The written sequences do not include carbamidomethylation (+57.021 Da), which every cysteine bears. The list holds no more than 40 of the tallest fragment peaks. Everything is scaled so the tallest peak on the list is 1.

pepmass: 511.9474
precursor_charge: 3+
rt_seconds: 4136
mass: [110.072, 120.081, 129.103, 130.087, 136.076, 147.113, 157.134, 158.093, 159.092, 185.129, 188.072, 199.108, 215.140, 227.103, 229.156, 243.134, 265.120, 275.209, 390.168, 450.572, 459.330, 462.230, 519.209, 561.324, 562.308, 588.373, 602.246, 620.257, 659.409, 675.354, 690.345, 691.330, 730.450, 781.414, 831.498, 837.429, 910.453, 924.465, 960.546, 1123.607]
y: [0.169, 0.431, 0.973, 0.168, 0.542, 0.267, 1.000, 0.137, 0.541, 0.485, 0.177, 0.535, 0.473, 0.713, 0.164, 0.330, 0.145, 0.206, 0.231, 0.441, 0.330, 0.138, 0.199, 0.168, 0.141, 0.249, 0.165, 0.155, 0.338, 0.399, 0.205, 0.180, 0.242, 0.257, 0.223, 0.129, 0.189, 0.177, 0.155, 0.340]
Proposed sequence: LAPEYETAAEALKK, probability 99%
Modified residues: none; Chemical formula: C69H112N16O23; Mass error: +7.6 ppm; Bonds covered: 10 of 13; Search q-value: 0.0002; Order not shown by the fragments: L1-A2, P3-E4, A11-L12
Peak identities: 129.103 is y1-18; 130.087 is y1-17; 136.076 is imm Y; 147.113 is y1; 157.134 is a2; 185.129 is b2; 199.108 is internal-PE-28; 227.103 is internal-PE; 275.209 is y2; 390.168 is internal-PEY; 450.572 is y12^3+; 459.330 is y4; 519.209 is internal-PEYE; 562.308 is y10^2+; 588.373 is y5; 620.257 is internal-PEYET; 659.409 is y6; 675.354 is y12^2+; 730.450 is y7; 831.498 is y8; 960.546 is y9; 1123.607 is y10

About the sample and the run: The sample was taken from Nematostella vectensis. The sample: material: whole polyps (3 females pooled); strain: North Carolina population; treatment: control (20 °C, normal conditions). Digestion of the proteins employed trypsin. Tandem mass spectra were obtained on Q Exactive by means of HCD fragmentation.